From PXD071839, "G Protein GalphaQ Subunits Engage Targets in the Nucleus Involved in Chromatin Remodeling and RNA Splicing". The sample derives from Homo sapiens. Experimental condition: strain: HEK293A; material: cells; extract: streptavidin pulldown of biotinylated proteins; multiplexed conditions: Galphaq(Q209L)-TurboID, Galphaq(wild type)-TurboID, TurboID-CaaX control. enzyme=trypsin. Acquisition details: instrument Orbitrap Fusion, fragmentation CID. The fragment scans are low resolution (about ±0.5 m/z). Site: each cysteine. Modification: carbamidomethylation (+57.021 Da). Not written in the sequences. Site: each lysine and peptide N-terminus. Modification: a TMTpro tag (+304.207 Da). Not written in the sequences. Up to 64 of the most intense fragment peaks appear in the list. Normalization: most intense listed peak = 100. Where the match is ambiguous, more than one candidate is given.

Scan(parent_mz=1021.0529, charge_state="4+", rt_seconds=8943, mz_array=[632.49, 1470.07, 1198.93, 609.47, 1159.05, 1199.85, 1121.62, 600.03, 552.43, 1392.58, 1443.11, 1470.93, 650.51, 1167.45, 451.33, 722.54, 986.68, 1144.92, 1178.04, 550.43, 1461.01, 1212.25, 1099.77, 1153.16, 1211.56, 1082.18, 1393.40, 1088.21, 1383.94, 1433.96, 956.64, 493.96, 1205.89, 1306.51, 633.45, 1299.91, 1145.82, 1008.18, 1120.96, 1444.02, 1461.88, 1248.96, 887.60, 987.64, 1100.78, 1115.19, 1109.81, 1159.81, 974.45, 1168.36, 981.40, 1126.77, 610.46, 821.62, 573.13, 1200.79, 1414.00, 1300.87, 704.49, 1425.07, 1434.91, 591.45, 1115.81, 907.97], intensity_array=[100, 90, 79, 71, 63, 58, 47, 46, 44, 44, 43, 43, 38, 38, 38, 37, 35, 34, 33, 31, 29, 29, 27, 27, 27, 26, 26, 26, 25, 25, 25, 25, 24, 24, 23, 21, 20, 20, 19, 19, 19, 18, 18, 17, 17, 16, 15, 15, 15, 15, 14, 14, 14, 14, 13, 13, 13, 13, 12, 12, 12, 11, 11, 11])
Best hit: DLVPTGVLVTNGDYDQEQFADNQIPLLVIGTK (99%)
Monoisotopic mass: 4080.1916 Da
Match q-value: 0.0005
Protein: Rab-like protein 3 (RABL3, Q5HYI8)
Residues: 117-148
Species: Homo sapiens
Peak annotations: 632.49: b3; 1198.93: b19^2+ or b9; 609.47: y3; 552.43: y2; 1167.45: y18^2+; 451.33: y1; 722.54: y4; 986.68: b7; 1144.92: y8; 1099.77: b8; 1306.51: y20^2+; 633.45: b3 M+1; 1299.91: b10; 1145.82: y8 M+1; 1248.96: y19^2+; 887.60: b6; 987.64: b7 M+1; 1100.78: b8 M+1; 1109.81: y17^2+; 981.40: y15^2+; 610.46: y3 M+1; 821.62: y5; 573.13: y8^2+; 1414.00: b11; 1300.87: b10 M+1; 591.45: y3-18